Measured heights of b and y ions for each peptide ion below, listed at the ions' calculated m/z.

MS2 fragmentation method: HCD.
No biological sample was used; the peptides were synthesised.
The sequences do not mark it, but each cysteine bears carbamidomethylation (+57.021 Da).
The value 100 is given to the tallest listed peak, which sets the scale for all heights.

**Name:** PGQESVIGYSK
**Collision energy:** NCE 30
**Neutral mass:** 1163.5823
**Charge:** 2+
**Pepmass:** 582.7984
#Product m/z;Relative;annotation
147.113;58;y(1)
155.081;36;b(2)
234.145;62;y(2)
283.140;71;b(3)
397.208;14;y(3)
412.183;47;b(4)
454.230;94;y(4)
499.215;8;b(5)
505.761;9;y(9)++
567.314;48;y(5)
598.283;17;b(6)
666.382;20;y(6)
753.414;73;y(7)
882.457;67;y(8)
931.452;11;b(9)
1010.515;36;y(9)
1067.537;100;y(10)
$$$$

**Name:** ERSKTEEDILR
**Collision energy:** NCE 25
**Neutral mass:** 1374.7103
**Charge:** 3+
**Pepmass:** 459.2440
#Product m/z;Relative;annotation
175.119;38;y(1)
201.147;2;y(3)++
251.143;1;b(4)++
258.661;1;y(4)++
286.151;8;b(2)
288.203;45;y(2)
301.666;26;b(5)++
323.182;1;y(5)++
366.188;43;b(6)++
373.183;3;b(3)
387.703;3;y(6)++
401.287;62;y(3)
430.709;33;b(7)++
438.227;17;y(7)++
488.223;71;b(8)++
501.278;70;b(4)
502.275;18;y(8)++
516.314;100;y(4)
544.765;21;b(9)++
545.791;7;y(9)++
601.307;7;b(10)++
602.326;9;b(5)
645.357;91;y(5)
731.368;6;b(6)
774.399;31;y(6)
860.411;2;b(7)
875.447;6;y(7)
975.438;2;b(8)
1088.522;1;b(9)
$$$$

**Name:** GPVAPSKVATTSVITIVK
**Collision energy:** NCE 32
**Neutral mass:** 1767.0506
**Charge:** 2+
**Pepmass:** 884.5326
#Product m/z;Relative;annotation
147.113;33;y(1)
155.081;51;b(2)
246.181;53;y(2)
254.150;100;b(3)
325.187;72;b(4)
359.265;16;y(3)
422.240;8;b(5)
460.313;38;y(4)
509.272;6;b(6)
548.803;13;b(12)++
573.397;12;y(5)
598.338;15;b(13)++
630.400;12;y(12)++
637.367;10;b(7)
654.880;9;b(14)++
672.465;4;y(6)
673.916;7;y(13)++
705.404;20;b(15)++
722.443;65;y(14)++
736.435;21;b(8)
757.961;39;y(15)++
759.497;8;y(7)
807.472;10;b(9)
860.545;9;y(8)
908.520;8;b(10)
961.593;23;y(9)
1009.568;5;b(11)
1032.630;54;y(10)
1096.600;10;b(12)
1131.698;37;y(11)
1195.668;23;b(13)
1259.793;9;y(12)
1308.752;13;b(14)
1346.825;12;y(13)
1409.800;9;b(15)
1443.878;76;y(14)
1514.915;6;y(15)
1522.884;4;b(16)
1621.952;3;b(17)
$$$$

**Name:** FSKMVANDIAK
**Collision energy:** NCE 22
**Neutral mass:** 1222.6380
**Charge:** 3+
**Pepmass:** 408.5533
#Product m/z;Relative;annotation
147.113;21;y(1)
218.150;19;y(2)
235.108;4;b(2)
280.656;4;y(5)++
297.159;3;b(5)++
316.174;5;y(6)++
331.234;14;y(3)
332.678;4;b(6)++
389.699;4;b(7)++
446.261;38;y(4)
447.213;10;b(8)++
494.243;18;b(4)
495.276;31;y(9)++
503.755;33;b(9)++
538.792;100;y(10)++
560.304;60;y(5)
593.312;23;b(5)
631.341;52;y(6)
664.349;11;b(6)
730.409;16;y(7)
861.450;26;y(8)
893.419;10;b(8)
$$$$

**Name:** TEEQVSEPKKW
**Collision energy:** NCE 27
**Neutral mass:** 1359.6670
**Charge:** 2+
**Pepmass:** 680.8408
#Product m/z;Relative;annotation
205.097;17;y(1)
231.098;73;b(2)
333.192;38;y(2)
360.140;32;b(3)
461.287;4;y(3)
488.199;45;b(4)
501.274;9;y(8)++
558.340;87;y(4)
565.796;58;y(9)++
578.796;14;b(10)++
587.267;30;b(5)
630.317;15;y(10)++
674.299;7;b(6)
687.382;14;y(5)
774.414;100;y(6)
803.342;11;b(7)
873.483;53;y(7)
1001.541;29;y(8)
1028.490;3;b(9)
1130.584;47;y(9)
1156.584;21;b(10)
1259.627;2;y(10)
$$$$

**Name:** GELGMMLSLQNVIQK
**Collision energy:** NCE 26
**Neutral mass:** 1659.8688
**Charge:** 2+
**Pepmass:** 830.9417
#Product m/z;Relative;annotation
147.113;13;y(1)
187.071;12;b(2)
275.171;15;y(2)
300.155;9;b(3)
357.177;10;b(4)
388.255;25;y(3)
487.324;8;y(4)
488.217;16;b(5)
587.337;3;y(10)++
601.367;19;y(5)
619.258;20;b(6)
652.857;1;y(11)++
681.368;1;y(12)++
729.425;29;y(6)
732.342;13;b(7)
737.910;10;y(13)++
819.374;6;b(8)
842.509;31;y(7)
929.541;100;y(8)
932.458;4;b(9)
1042.625;65;y(9)
1060.517;1;b(10)
1173.666;57;y(10)
1273.628;5;b(12)
1304.707;10;y(11)
1361.728;21;y(12)
1386.712;3;b(13)
1474.812;2;y(13)
1514.771;1;b(14)
$$$$

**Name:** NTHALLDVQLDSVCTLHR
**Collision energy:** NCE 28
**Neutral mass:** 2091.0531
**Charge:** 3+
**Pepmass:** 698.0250
#Product m/z;Relative;annotation
175.119;23;y(1)
216.098;4;b(2)
312.178;23;y(2)
343.674;12;y(5)++
353.157;16;b(3)
383.198;12;b(7)++
393.208;10;y(6)++
424.194;21;b(4)
425.262;11;y(3)
432.732;24;b(8)++
436.724;20;y(7)++
494.237;15;y(8)++
496.762;21;b(9)++
526.310;25;y(4)
537.278;22;b(5)
550.779;22;y(9)++
553.304;8;b(10)++
610.817;5;b(11)++
614.809;9;y(10)++
650.362;22;b(6)
654.333;9;b(12)++
664.343;11;y(11)++
686.340;96;y(5)
721.856;10;y(12)++
765.389;77;b(7)
778.398;17;y(13)++
785.409;26;y(6)
834.941;21;y(14)++
864.457;46;b(8)
870.459;27;y(15)++
872.441;55;y(7)
938.989;16;y(16)++
959.478;5;b(17)++
987.468;100;y(8)
992.516;42;b(9)
1100.552;54;y(9)
1105.600;5;b(10)
1220.627;6;b(11)
1228.610;11;y(10)
$$$$

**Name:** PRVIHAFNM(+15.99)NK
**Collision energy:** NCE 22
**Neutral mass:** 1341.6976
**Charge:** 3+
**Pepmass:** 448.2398
#Product m/z;Relative;annotation
147.113;6;y(1)
254.161;2;b(2)
261.156;3;y(2)
302.190;100;b(5)++
335.155;4;y(5)++
337.708;46;b(6)++
353.230;1;b(3)
370.673;15;y(6)++
408.191;3;y(3)
411.243;11;b(7)++
439.203;10;y(7)++
466.314;21;b(4)
468.264;12;b(8)++
522.234;21;y(4)
541.782;11;b(9)++
545.279;2;y(9)++
598.803;13;b(10)++
603.373;24;b(5)
669.302;36;y(5)
674.410;3;b(6)
740.340;41;y(6)
877.398;1;y(7)
$$$$

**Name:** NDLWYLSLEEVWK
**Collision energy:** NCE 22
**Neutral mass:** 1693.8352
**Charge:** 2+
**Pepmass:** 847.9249
#Product m/z;Relative;annotation
147.113;4;y(1)
230.077;25;b(2)
333.192;17;y(2)
343.161;81;b(3)
432.261;4;y(3)
529.241;42;b(4)
561.303;9;y(4)
690.346;18;y(5)
692.304;26;b(5)
803.430;18;y(6)
805.388;12;b(6)
890.462;54;y(7)
892.420;4;b(7)
1003.546;52;y(8)
1166.609;100;y(9)
1352.688;61;y(10)
1465.773;4;y(11)
$$$$